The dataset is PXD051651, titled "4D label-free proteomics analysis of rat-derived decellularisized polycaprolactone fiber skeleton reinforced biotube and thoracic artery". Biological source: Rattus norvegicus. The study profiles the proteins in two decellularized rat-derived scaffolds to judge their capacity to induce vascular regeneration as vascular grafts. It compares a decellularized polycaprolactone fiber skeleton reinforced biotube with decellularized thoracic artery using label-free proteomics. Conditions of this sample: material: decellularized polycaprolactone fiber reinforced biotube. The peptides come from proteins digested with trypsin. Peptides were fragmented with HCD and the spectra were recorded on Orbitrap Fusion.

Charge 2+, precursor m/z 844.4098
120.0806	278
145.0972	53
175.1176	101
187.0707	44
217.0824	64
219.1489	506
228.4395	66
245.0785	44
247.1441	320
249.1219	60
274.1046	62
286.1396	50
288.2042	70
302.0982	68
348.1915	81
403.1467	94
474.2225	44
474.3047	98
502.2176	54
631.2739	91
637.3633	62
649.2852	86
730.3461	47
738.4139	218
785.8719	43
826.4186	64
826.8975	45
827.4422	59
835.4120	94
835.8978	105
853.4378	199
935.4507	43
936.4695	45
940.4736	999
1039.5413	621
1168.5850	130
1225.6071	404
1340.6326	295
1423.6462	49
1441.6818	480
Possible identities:
#1 VFTDGEVSDTYSVIR	99%
PTMs: none; Formula: C74H114N18O27; Calculated mass: 1686.8101 Da; Error: -3.0 ppm; Share of listed intensity explained: 91%; Bond coverage: 12 of 14
Fragment matches: 120.08 Imm-F; 175.12 y1; 187.07 int(GE); 217.08 int(TD); 219.15 a2; 247.14 b2; 249.12 int(FT); 274.10 int(TDG); 286.14 int(GEV); 288.20 y2; 302.10 int(DGE); 348.19 b3; 403.15 int(TDGE); 474.30 y4; 631.27 b6-H2O; 637.36 y5; 649.29 b6; 730.35 b7-H2O; 738.41 y6; 785.87 y14-H2O^2; 835.41 prec-H2O^2; 835.90 prec-NH3^2; 853.44 y7; 940.47 y8; 1039.54 y9; 1168.59 y10; 1225.61 y11; 1340.63 y12; 1441.68 y13